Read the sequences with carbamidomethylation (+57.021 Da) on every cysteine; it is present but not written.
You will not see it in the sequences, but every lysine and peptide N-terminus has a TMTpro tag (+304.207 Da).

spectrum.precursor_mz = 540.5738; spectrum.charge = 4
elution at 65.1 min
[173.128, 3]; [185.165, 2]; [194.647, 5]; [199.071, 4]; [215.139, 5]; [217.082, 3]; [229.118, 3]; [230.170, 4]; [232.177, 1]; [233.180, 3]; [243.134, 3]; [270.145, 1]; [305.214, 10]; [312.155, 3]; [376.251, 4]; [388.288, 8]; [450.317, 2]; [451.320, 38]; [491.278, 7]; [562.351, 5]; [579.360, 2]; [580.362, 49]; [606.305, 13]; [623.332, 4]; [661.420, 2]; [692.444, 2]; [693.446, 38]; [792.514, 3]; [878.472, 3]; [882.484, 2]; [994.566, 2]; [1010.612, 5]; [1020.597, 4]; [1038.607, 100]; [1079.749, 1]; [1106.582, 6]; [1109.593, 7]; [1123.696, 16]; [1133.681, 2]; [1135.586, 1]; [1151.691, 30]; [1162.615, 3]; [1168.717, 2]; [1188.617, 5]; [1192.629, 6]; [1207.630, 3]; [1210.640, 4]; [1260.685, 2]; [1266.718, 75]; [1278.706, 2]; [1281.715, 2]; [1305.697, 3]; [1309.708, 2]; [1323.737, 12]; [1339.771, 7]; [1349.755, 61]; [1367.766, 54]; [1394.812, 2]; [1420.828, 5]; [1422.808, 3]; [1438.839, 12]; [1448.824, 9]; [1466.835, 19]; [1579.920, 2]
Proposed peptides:
1) AN(deam)DKLDTVLEK - 0.99
Chemical formula: C77[13C]21H166N16[15N]6O30
Theoretical neutral mass: 2158.2667 Da
Error: -0.3 ppm
Share of listed intensity explained: 83%
Cleavages seen: 10 of 10
Species: Rattus norvegicus
Observed mass: 2158.266 Da
Order taken from the database: none
Peak assignments:
[173.128, 3] (n/a); [185.165, 2] (n/a); [194.647, 5] (n/a); [199.071, 4] (int. DT-H2O); [215.139, 5] (int. LE-CO); [217.082, 3] (int. DT); [229.118, 3] (int. LD); [230.170, 4] (n/a); [232.177, 1] (n/a); [233.180, 3] (n/a); [243.134, 3] (int. LE); [270.145, 1] (n/a); [305.214, 10] (whole tag); [312.155, 3] (n/a); [376.251, 4] (b1); [388.288, 8] (n/a); [450.317, 2] (n/a); [451.320, 38] (y1); [491.278, 7] (b2); [562.351, 5] (y2-H2O); [579.360, 2] (n/a); [580.362, 49] (y2); [606.305, 13] (b3); [623.332, 4] (n/a); [661.420, 2] (int. DKL); [692.444, 2] (n/a); [693.446, 38] (y3); [792.514, 3] (y4); [878.472, 3] (n/a); [882.484, 2] (n/a); [994.566, 2] (n/a); [1010.612, 5] (a4); [1020.597, 4] (b4-H2O); [1038.607, 100] (b4); [1079.749, 1] (n/a); [1106.582, 6] (n/a); [1109.593, 7] (n/a); [1123.696, 16] (a5); [1133.681, 2] (b5-H2O); [1135.586, 1] (n/a); [1151.691, 30] (b5); [1162.615, 3] (n/a); [1168.717, 2] (n/a); [1188.617, 5] (n/a); [1192.629, 6] (n/a); [1207.630, 3] (n/a); [1210.640, 4] (n/a); [1260.685, 2] (n/a); [1266.718, 75] (b6); [1278.706, 2] (n/a); [1281.715, 2] (n/a); [1305.697, 3] (n/a); [1309.708, 2] (n/a); [1323.737, 12] (n/a); [1339.771, 7] (a7); [1349.755, 61] (b7-H2O); [1367.766, 54] (b7); [1394.812, 2] (n/a); [1420.828, 5] (n/a); [1422.808, 3] (n/a); [1438.839, 12] (a8); [1448.824, 9] (b8-H2O); [1466.835, 19] (b8); [1579.920, 2] (b9)

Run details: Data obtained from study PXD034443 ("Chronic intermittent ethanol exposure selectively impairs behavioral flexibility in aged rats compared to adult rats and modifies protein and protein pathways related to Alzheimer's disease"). Biological source: Rattus norvegicus. Sample conditions: material: hippocampus; time: aged (70 weeks old at start); tmt mix: ethanol gavage and water gavage rats; fraction: 23. The proteins had been digested by trypsin. Instrument = Q Exactive HF.